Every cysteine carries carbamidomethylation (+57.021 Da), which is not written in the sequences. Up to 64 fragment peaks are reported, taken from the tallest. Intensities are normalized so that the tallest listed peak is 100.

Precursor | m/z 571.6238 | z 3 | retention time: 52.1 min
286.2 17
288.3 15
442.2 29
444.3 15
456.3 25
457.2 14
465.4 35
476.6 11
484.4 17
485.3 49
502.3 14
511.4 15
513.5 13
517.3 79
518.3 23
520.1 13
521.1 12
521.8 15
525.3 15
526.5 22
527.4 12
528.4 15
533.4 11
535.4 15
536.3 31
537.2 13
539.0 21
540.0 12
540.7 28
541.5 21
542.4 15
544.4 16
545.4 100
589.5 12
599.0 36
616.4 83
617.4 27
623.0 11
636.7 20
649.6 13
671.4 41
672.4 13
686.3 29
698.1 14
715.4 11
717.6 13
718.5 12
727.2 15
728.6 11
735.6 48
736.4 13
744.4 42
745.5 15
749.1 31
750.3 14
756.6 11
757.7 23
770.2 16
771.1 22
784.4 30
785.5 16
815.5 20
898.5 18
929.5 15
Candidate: AQEINDLNAQVNDLR (prob. 99%)
Modified residues: none
Precursor error: +0.4 ppm
Protein: Isoform 7 of Troponin I (wupA, P36188-8)
Residues: 121-135
Precursor neutral mass: 1711.850 Da
Peak annotations: y2 (288.3), b4 (442.2), y8 2+ (465.4), b9 2+ (485.3), y4 (517.3), y4 isotope (518.3), y9 2+ (521.8), b11 2+ (599.0), y5 (616.4), y5 isotope (617.4), b6 (671.4), b6 isotope (672.4), y6 (744.4), y6 isotope (745.5), b14 2+ (770.2), b7 (784.4), b7 isotope (785.5), y7 (815.5), b8 (898.5), y8 (929.5)

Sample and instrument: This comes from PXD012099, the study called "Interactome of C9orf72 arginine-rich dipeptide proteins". Biological source: Drosophila melanogaster. Conditions of this sample: material: brain (adult neurons); genotype: elavGS-driven polyPR (90-100 repeats) with GSTAP tag; treatment: bait: polyPR; extract: tandem affinity purification (GSTAP). Digestion of the proteins employed trypsin. The measurements used LTQ Orbitrap Velos as the mass spectrometer and CID for fragmentation. The fragment scans are low resolution (about ±0.5 m/z).